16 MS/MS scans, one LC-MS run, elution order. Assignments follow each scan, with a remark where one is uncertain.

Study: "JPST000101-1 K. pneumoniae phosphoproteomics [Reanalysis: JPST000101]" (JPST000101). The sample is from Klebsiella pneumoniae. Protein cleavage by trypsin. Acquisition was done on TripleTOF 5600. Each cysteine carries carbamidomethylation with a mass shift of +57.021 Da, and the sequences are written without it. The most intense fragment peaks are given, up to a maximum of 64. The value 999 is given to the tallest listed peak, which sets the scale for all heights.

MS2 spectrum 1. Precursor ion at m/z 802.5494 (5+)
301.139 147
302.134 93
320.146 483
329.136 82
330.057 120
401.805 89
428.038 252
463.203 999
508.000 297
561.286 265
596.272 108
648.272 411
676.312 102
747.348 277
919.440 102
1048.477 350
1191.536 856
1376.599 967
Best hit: no confident match

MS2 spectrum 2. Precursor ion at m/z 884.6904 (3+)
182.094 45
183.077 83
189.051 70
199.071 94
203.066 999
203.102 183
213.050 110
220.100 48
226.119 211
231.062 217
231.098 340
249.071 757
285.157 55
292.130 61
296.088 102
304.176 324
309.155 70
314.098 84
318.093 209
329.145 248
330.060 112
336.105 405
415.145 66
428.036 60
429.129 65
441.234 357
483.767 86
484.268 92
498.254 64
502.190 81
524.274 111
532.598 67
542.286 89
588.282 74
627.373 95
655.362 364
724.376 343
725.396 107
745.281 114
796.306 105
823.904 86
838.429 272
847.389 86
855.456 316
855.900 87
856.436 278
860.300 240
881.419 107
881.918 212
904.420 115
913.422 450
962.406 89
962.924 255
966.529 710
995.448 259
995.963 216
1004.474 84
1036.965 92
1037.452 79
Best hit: RFHTLS[Phospho]GGKPQM[Oxidation]EGADDYTESDD
Estimated confidence: probable
Formula: C106H159N30O46PS; Precursor mass error: +0.4 ppm; Matched intensity: 61%
Fragment ions: 203.066 [SD internal] | 203.102 [TE-CO internal] | 226.119 [PQ internal] | 231.062 [y2-H2O] | 231.098 [TE internal] | 249.071 [y2] | 304.176 [b2] | 318.093 [y3-H2O] | 336.105 [y3] | 441.234 [b3] | 483.767 [b9-H3PO4++] | 484.268 [b9-H3PO4++ M+1] | 524.274 [b4-H2O] | 542.286 [b4] | 627.373 [a5] | 655.362 [b5] | 724.376 [b6-H3PO4] | 838.429 [b8-H3PO4] | 847.389 [b15++] | 855.900 [b16-H3PO4++] | 913.422 [b17-H3PO4++] | 962.406 [b17++] | 966.529 [b9-H3PO4]

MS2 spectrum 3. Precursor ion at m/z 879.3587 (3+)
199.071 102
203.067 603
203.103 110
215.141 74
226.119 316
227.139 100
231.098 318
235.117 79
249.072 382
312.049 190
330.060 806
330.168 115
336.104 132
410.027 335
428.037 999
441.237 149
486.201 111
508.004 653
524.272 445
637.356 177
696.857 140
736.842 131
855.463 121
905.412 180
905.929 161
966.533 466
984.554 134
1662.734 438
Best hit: RFHT[Phospho]LSGGKPQMEGADDYTESDD
Estimated confidence: likely
Also possible: RFHTLS[Phospho]GGKPQMEGADDYTESDD (unlikely)
The site of the modification is ambiguous.
Fragment ions, assuming the first: 249.072 [y2] | 336.104 [y3] | 441.237 [b3] | 486.201 [PQME internal] | 524.272 [b4-H3PO4] | 637.356 [b5-H3PO4] | 905.412 [b17-H3PO4++] | 966.533 [b9-H3PO4]

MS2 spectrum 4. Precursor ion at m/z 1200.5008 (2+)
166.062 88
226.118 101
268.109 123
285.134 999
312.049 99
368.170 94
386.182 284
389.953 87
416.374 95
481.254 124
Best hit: FHTLSGGKPQMEGADDYTESDD
Estimated confidence: possible
Fragment ions: 226.118 [PQ internal] | 285.134 [b2] | 368.170 [b3-H2O] | 386.182 [b3] | 481.254 [b4-H2O]

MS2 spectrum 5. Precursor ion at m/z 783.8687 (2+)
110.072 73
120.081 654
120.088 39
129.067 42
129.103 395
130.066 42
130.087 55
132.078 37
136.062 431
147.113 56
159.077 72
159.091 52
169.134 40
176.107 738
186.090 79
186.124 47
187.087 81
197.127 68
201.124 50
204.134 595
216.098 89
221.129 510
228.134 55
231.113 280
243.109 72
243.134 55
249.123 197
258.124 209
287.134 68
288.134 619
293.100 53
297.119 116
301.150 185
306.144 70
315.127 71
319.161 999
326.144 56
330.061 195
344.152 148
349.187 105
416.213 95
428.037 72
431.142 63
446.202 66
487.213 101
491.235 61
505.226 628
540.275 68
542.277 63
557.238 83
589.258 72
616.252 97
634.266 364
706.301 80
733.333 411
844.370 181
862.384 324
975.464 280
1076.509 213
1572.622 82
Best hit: LSGPVSTMMACLDGK
Estimated confidence: likely
Fragment ions: 129.103 [y1-H2O] | 130.087 [y1-NH3] | 147.113 [y1] | 186.124 [y2-H2O] | 201.124 [b2] | 204.134 [y2] | 301.150 [y3-H2O] | 319.161 [y3] | 557.238 [y10++] | 975.464 [b10]

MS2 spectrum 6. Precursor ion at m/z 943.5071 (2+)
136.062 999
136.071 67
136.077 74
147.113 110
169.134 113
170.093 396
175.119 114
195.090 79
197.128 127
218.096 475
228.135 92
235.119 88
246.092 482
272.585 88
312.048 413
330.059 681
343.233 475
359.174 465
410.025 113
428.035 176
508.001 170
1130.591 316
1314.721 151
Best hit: NMINVALNHGTLQHPVK
Estimated confidence: probable
Formula: C82H136N26O23S; Precursor mass error: +0.2 ppm; Matched intensity: 40%
Fragment ions: 147.113 [y1] | 218.096 [a2] | 246.092 [b2] | 343.233 [y3] | 359.174 [b3] | 1130.591 [y10] | 1314.721 [y12]

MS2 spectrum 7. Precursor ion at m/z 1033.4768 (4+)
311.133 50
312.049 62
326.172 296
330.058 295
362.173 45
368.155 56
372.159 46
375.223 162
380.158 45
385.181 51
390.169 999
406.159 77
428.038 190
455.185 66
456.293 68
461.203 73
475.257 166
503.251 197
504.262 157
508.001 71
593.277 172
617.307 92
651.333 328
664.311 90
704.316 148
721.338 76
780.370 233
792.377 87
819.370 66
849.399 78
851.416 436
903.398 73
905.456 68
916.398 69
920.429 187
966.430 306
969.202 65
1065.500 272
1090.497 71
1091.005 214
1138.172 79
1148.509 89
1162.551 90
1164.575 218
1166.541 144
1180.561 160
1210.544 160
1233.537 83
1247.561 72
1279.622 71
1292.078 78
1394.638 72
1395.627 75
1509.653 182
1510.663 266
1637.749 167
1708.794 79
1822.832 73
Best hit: LM[Oxidation]EIAQQQHAQQQAGSADAQASNAKDDDVVDAEFEEVK
Estimated confidence: probable
Formula: C170H268N50O68S; Precursor mass error: +0.2 ppm; Matched intensity: 64%
Fragment ions: 326.172 [y5++] | 362.173 [a3] | 372.159 [b3-H2O] | 375.223 [y3] | 385.181 [QQQ internal] | 390.169 [b3] | 406.159 [EFE internal] | 461.203 [M[Oxidation]EIA internal] | 475.257 [a4] | 503.251 [b4] | 504.262 [y4] | 651.333 [y5] | 780.370 [y6] | 819.370 [y14++] | 851.416 [y7] | 903.398 [y16-NH3++] | 966.430 [y8] | 1065.500 [y9] | 1090.497 [y20++] | 1164.575 [y10] | 1166.541 [b10] | 1247.561 [b24++] | 1279.622 [y11] | 1394.638 [y12] | 1509.653 [y13] | 1510.663 [y13 M+1] | 1637.749 [y14] | 1708.794 [y15] | 1822.832 [y16]

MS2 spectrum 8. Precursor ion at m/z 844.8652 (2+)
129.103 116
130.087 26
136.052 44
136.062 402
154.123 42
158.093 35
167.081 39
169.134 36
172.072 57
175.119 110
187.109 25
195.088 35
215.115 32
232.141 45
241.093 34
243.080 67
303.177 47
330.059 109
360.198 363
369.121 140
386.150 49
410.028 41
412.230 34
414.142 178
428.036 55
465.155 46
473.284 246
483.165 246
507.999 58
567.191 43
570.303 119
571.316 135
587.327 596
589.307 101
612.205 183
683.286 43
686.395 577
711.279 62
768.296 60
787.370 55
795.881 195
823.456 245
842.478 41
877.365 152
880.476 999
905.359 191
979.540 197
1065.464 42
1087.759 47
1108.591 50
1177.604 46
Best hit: [Gln->pyro-Glu]-QMGNS[Phospho]EVGHVNLGAGR
Estimated confidence: confident
Formula: C65H106N23O26PS; Precursor mass error: +1.2 ppm; Matched intensity: 74%
Fragment ions: 158.093 [y1-NH3] | 172.072 [GN internal] | 175.119 [y1] | 195.088 [GH internal] | 215.115 [y2-NH3] | 232.141 [y2] | 243.080 [b2] | 303.177 [y3] | 360.198 [y4] | 386.150 [a4] | 412.230 [y8++] | 414.142 [b4] | 473.284 [y5] | 483.165 [b5-H3PO4] | 570.303 [y6-NH3] | 587.327 [y6] | 589.307 [y12-H3PO4++] | 612.205 [b6-H3PO4] | 686.395 [y7] | 711.279 [b7-H3PO4] | 768.296 [b8-H3PO4] | 795.881 [p-H3PO4++] | 823.456 [y8] | 880.476 [y9] | 905.359 [b9-H3PO4] | 979.540 [y10] | 1108.591 [y11] | 1177.604 [y12-H3PO4]

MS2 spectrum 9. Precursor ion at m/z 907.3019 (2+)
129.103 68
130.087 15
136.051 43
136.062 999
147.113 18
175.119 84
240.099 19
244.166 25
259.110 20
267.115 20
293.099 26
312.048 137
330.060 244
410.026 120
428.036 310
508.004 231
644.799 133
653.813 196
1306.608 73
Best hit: unassigned

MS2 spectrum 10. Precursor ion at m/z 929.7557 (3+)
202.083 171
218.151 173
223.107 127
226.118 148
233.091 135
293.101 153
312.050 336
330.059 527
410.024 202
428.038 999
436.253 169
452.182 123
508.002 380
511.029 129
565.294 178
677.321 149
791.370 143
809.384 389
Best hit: YSSNIALM[Oxidation]CGSGCAGAHQELVEFAAK
Estimated confidence: possible
Fragment ions: 218.151 [y2] | 223.107 [a2] | 233.091 [b2-H2O] | 436.253 [y4] | 452.182 [b4] | 565.294 [y5]

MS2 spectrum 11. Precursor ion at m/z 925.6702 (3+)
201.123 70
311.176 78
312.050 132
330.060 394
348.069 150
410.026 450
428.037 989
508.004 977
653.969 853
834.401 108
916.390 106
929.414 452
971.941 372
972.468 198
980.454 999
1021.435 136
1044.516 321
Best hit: no reliable match

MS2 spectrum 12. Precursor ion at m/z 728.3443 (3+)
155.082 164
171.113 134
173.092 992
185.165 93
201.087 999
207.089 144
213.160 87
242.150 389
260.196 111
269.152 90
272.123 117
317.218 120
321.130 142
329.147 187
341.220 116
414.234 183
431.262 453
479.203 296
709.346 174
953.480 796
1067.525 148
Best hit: AEAGIVIS[Phospho]ASHNPFYDNGIK
Estimated confidence: possible
Also possible: AEAGIVISAS[Phospho]HNPFYDNGIK (possible)
The site of the modification is ambiguous.
Fragment ions, assuming the first: 171.113 [GI internal] | 173.092 [a2] | 185.165 [IV-CO internal] | 201.087 [b2] | 213.160 [IV internal] | 242.150 [AGI internal] | 260.196 [y2] | 272.123 [b3] | 317.218 [y3] | 329.147 [b4] | 341.220 [AGIV internal] | 414.234 [y4-NH3] | 431.262 [y4] | 709.346 [y6] | 953.480 [y8] | 1067.525 [y9]

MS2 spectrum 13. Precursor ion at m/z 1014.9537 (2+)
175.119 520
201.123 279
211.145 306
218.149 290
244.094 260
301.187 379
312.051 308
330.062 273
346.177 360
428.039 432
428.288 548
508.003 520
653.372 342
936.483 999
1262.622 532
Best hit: LSYASESSTS[Phospho]PWTTYLR
Estimated confidence: possible
Also possible: LSYASES[Phospho]STSPWTTYLR (unlikely); LSYASESS[Phospho]TSPWTTYLR (unlikely); LSYAS[Phospho]ESSTSPWTTYLR (unlikely)
The site of the modification is ambiguous.
Fragment ions, assuming the first: 175.119 [y1] | 201.123 [b2] | 346.177 [b3-H2O] | 653.372 [y5] | 936.483 [y7]

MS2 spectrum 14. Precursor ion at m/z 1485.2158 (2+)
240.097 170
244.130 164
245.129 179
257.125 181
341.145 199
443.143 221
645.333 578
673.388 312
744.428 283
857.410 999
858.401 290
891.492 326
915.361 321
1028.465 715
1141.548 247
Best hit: KDDTEYYLLSSDYVSVAEFAGQEVLK
Estimated confidence: probable
Formula: C134H201N29O47; Precursor mass error: -2.0 ppm; Matched intensity: 53%
Fragment ions: 244.130 [b2] | 257.125 [AGQ internal] | 341.145 [b3-H2O] | 673.388 [y6] | 744.428 [y7] | 891.492 [y8] | 915.361 [b7] | 1028.465 [b8] | 1141.548 [b9]

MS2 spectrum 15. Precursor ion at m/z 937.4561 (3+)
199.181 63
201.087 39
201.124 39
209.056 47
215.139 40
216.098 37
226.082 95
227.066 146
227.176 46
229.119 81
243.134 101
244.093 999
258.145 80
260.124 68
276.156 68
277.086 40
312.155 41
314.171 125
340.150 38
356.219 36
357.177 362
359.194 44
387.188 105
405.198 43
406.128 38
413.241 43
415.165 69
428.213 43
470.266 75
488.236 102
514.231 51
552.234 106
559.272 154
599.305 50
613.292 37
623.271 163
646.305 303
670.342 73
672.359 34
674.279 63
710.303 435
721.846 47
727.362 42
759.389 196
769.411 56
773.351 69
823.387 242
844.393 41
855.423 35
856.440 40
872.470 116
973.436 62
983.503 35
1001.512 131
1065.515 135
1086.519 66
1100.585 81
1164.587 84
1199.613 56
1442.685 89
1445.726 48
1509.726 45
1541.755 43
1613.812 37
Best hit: unassigned

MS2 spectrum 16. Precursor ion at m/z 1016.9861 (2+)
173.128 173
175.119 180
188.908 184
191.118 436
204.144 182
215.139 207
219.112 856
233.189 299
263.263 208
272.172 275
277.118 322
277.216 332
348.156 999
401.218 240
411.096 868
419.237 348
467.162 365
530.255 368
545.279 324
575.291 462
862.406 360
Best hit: AFEISLEGIIATDSS[Phospho]FPR
Estimated confidence: likely
Also possible: AFEISLEGIIATDS[Phospho]SFPR (unlikely)
The site of the modification is ambiguous.
Fragment ions, assuming the first: 175.119 [y1] | 191.118 [a2] | 219.112 [b2] | 272.172 [y2] | 277.118 [FE internal] | 348.156 [b3] | 419.237 [y3] | 530.255 [b5-H2O] | 575.291 [y5-H3PO4] | 862.406 [y8-H3PO4]